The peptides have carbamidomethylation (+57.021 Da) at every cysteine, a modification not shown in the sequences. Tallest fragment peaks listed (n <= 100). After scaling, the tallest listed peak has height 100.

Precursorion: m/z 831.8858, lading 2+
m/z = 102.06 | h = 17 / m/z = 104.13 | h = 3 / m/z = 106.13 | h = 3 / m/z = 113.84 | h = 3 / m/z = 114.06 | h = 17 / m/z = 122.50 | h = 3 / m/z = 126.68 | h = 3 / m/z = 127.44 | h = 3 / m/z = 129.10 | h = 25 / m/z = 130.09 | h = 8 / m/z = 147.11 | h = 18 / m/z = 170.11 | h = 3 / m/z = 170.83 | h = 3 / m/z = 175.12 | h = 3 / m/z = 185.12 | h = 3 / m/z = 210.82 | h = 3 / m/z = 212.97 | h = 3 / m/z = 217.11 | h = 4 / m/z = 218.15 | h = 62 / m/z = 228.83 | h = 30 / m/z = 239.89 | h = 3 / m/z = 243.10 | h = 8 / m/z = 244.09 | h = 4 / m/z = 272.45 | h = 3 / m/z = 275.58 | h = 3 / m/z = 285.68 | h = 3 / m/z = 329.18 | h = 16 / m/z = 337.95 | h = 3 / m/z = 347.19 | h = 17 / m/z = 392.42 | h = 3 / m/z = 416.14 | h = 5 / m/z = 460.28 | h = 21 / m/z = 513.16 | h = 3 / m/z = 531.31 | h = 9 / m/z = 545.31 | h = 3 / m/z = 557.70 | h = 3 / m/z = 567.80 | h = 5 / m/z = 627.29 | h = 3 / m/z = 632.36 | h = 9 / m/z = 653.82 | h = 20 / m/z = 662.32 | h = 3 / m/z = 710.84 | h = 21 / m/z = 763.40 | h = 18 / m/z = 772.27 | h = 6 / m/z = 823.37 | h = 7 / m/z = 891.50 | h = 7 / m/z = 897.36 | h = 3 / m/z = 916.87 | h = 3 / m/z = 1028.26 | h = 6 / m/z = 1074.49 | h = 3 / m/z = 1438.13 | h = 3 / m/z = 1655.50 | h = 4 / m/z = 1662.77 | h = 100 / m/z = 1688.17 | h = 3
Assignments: 102.06 E immonium; 114.06 b1; 129.10 y1-H2O; 130.09 y1-NH3; 147.11 y1; 218.15 y2; 243.10 b2; 244.09 internal EN; 329.18 y3-H2O; 347.19 y3; 416.14 internal ENGD; 460.28 y4; 531.31 y5; 567.80 y10(2+); 632.36 y6; 653.82 y12(2+); 710.84 y13(2+); 763.40 y7; 772.27 b7; 823.37 prec-NH3(2+); 891.50 y8; 1662.77 prec
Matches:
* [Acetyl]-AENGDNEKMTALEAK | 99%
Mods: acetylation on the N-terminus | Chemical formula: C67H111N19O28S | Calculated mass: 1661.7567 Da | Intensity explained: 77% | Bond coverage: 12 of 14 | Protein: Lupus La protein homolog (Ssb, P32067) | Protein's organism: Mus musculus | Observed mass: 1661.757 Da | Order taken from the database: G4-D5, N6-E7

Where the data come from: Source species: Mus musculus. For digestion, trypsin was used. Data acquired on Q Exactive HF. Charge deconvolution was applied to those fragments whose charge was readable.